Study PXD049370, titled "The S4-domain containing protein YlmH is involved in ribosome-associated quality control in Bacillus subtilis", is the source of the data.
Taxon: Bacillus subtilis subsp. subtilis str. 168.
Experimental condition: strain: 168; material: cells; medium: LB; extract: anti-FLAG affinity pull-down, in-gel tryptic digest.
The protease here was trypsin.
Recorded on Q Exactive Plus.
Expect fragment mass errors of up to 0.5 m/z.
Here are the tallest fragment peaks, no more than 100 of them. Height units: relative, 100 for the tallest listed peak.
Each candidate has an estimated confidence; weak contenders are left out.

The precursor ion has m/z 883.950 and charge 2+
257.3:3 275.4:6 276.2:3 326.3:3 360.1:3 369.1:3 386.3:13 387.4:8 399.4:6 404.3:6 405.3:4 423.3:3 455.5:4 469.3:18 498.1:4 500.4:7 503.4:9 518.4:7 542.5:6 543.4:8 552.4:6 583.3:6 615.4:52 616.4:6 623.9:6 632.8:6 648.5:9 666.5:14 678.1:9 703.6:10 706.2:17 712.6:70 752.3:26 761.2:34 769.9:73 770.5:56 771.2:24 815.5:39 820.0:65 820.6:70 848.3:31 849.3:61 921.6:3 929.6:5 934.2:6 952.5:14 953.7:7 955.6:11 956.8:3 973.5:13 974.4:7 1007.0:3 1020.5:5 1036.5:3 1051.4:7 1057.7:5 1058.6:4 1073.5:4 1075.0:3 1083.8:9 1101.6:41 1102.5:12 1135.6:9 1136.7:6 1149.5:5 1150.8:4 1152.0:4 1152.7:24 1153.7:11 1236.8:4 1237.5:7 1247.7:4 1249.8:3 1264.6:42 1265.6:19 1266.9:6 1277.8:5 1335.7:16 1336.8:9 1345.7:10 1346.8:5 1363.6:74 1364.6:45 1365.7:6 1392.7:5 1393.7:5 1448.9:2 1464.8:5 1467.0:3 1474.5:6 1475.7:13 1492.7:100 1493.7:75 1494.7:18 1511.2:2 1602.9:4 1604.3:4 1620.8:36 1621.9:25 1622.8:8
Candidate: VEDRDTVGTQYVEKK 0.99
Modified residues: none; Backbone bonds with an ion: 11 of 14; From protein: Uncharacterized protein YxkC (yxkC, P94356); Organism: Bacillus subtilis; Residues whose order the peaks leave open: V1-E2, T6-V7, G8-T9
Ions assigned:
y(2) 275.4
y(3) 404.3
y(4) 503.4
y(5) 666.5
y(8) 952.5
y(10) 1152.7
y(12) 2+ 712.6
y(13) 2+ 769.9
b(4) 500.4
b(5) 615.4
b(7) 815.5
b(9) 973.5
b(10) 1101.6
b(11) 1264.6
b(12) 1363.6
b(13) 1492.7
b(14) 1620.8
y(2)-H2O 257.3
y(3)-H2O 386.3
y(5)-H2O 648.5
y(10)-NH3 1135.6
y(12)-H2O 2+ 703.6
b(3)-H2O 326.3
b(9)-H2O 955.6
b(11)-NH3 1247.7
b(12)-H2O 1345.7
b(13)-NH3 1475.7
b(14)-H2O 1602.9
a(10) 1073.5
a(12) 1335.7
b(5) isotope 616.4
y(8) isotope 953.7
b(9) isotope 974.4
b(10) isotope 1102.5
y(10)-NH3 isotope 1136.7
y(10) isotope 1153.7
b(11) isotope 1265.6
b(12) isotope 1364.6
b(13) isotope 1493.7
b(14) isotope 1621.9